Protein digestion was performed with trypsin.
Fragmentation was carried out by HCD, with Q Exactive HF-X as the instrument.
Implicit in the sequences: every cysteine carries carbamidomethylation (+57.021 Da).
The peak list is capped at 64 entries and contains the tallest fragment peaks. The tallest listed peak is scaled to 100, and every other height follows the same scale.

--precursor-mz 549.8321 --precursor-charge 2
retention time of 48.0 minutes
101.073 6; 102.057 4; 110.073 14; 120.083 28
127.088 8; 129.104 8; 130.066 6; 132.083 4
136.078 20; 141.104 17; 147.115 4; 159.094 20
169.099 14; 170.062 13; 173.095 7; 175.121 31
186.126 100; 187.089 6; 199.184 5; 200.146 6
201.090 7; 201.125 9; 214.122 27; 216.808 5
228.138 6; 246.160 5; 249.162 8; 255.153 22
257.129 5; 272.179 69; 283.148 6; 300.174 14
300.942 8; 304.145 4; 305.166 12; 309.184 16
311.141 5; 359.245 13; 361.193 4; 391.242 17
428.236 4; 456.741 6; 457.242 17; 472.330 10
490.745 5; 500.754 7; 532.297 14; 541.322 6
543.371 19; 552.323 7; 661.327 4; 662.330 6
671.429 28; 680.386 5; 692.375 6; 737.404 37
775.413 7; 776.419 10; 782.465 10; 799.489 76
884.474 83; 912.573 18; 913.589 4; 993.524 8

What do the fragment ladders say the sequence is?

The precursor, m/z 549.8321 with charge state 2+, has neutral mass 1097.650 Da.

y series read C-terminus first; origin at water plus a proton (19.018):
y1 175.121: +156.103 = R
y2 246.160: +71.039 = A
y3 359.245: +113.085 = L/I
y4 472.330: +113.085 = L/I
y5 543.371: +71.041 = A
y6 671.429: +128.058 = Q
y7 799.489: +128.060 = Q
y8 912.573: +113.084 = L/I
Taking the last y ion from MH+ leaves 186.08 = W

b ladder (N-terminus first), start = proton (1.007):
b2 300.174: +299.167 = a gap that could be L/I + W
b3 428.236: +128.062 = Q

Match = WIQQAILAR, mass (calc.) = 1097.635 Da. Telling L from I takes more than these masses.

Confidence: confident
Identified fragments:
175.121	y(1)
246.160	y(2)
359.245	y(3)
472.330	y(4)
543.371	y(5)
671.429	y(6)
799.489	y(7)
912.573	y(8)
300.174	b(2)
428.236	b(3)
782.465	y(7)-NH3
272.179	a(2)
541.322	p-NH3 2+
101.073	imm(Q)
159.094	imm(W)
Probable second peptide in the scan: NVFGQYLTR (2+, m/z 549.30): b(2) 214.122, b(3) 361.193, y(4) 552.323, y(5) 680.386, y(6) 737.404, y(7) 884.474